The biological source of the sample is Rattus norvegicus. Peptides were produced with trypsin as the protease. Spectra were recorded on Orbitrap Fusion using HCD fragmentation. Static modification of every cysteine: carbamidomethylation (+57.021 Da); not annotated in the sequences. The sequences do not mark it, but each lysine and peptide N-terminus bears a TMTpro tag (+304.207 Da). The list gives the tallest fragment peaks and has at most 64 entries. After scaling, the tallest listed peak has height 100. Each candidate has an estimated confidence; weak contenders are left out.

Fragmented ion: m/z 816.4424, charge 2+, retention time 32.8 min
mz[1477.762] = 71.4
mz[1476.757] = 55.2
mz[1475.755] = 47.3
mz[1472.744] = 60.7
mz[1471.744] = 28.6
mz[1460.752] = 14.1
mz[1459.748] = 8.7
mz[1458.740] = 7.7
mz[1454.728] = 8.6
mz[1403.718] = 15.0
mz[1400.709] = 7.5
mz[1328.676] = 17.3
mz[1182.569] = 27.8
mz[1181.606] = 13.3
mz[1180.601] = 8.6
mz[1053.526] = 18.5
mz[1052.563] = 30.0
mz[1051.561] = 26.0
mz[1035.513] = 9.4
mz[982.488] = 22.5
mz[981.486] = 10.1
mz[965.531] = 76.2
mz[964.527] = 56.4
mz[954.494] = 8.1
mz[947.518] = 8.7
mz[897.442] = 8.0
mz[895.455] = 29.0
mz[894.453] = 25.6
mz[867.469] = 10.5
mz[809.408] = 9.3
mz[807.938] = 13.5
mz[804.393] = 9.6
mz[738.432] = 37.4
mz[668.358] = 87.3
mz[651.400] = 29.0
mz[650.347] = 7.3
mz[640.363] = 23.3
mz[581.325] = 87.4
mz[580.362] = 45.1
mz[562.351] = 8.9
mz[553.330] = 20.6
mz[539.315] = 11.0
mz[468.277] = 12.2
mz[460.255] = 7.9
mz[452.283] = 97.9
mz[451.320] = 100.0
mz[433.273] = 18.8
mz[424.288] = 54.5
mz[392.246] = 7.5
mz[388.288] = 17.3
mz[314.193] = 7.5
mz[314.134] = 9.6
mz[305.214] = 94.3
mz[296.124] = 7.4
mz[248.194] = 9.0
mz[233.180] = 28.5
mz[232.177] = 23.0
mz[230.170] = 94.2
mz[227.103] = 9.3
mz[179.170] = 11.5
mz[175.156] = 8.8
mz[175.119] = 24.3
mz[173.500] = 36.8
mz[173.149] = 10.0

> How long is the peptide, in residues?
It has 9 residues.

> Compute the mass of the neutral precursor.
Applying (m/z − 1.00728) × 2 yields 1630.870 Da.

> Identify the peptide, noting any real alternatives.
FESPESAEK, 99%

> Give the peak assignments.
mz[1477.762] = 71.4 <unknown>
mz[1476.757] = 55.2 <unknown>
mz[1475.755] = 47.3 <unknown>
mz[1472.744] = 60.7 <unknown>
mz[1471.744] = 28.6 <unknown>
mz[1460.752] = 14.1 <unknown>
mz[1459.748] = 8.7 <unknown>
mz[1458.740] = 7.7 <unknown>
mz[1454.728] = 8.6 <unknown>
mz[1403.718] = 15.0 <unknown>
mz[1400.709] = 7.5 <unknown>
mz[1328.676] = 17.3 <unknown>
mz[1182.569] = 27.8 <unknown>
mz[1181.606] = 13.3 <unknown>
mz[1180.601] = 8.6 <y8>
mz[1053.526] = 18.5 <unknown>
mz[1052.563] = 30.0 <y7 isotope>
mz[1051.561] = 26.0 <y7>
mz[1035.513] = 9.4 <unknown>
mz[982.488] = 22.5 <unknown>
mz[981.486] = 10.1 <b6>
mz[965.531] = 76.2 <unknown>
mz[964.527] = 56.4 <y6>
mz[954.494] = 8.1 <unknown>
mz[947.518] = 8.7 <unknown>
mz[897.442] = 8.0 <unknown>
mz[895.455] = 29.0 <b5 isotope>
mz[894.453] = 25.6 <b5>
mz[867.469] = 10.5 <y5>
mz[809.408] = 9.3 <unknown>
mz[807.938] = 13.5 <unknown>
mz[804.393] = 9.6 <unknown>
mz[738.432] = 37.4 <y4>
mz[668.358] = 87.3 <b3>
mz[651.400] = 29.0 <y3>
mz[650.347] = 7.3 <b3-H2O>
mz[640.363] = 23.3 <a3>
mz[581.325] = 87.4 <b2>
mz[580.362] = 45.1 <y2>
mz[562.351] = 8.9 <y2-H2O>
mz[553.330] = 20.6 <a2>
mz[539.315] = 11.0 <unknown>
mz[468.277] = 12.2 <unknown>
mz[460.255] = 7.9 <unknown>
mz[452.283] = 97.9 <b1>
mz[451.320] = 100.0 <y1>
mz[433.273] = 18.8 <unknown>
mz[424.288] = 54.5 <a1>
mz[392.246] = 7.5 <unknown>
mz[388.288] = 17.3 <unknown>
mz[314.193] = 7.5 <unknown>
mz[314.134] = 9.6 <int ESP>
mz[305.214] = 94.3 <tag ion>
mz[296.124] = 7.4 <int ESP-H2O>
mz[248.194] = 9.0 <unknown>
mz[233.180] = 28.5 <unknown>
mz[232.177] = 23.0 <unknown>
mz[230.170] = 94.2 <unknown>
mz[227.103] = 9.3 <int PE>
mz[179.170] = 11.5 <unknown>
mz[175.156] = 8.8 <unknown>
mz[175.119] = 24.3 <unknown>
mz[173.500] = 36.8 <unknown>
mz[173.149] = 10.0 <unknown>

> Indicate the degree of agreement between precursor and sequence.
Compared with the calculated m/z (816.4423), the error amounts to +0.2 ppm.

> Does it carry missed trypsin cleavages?
There are none.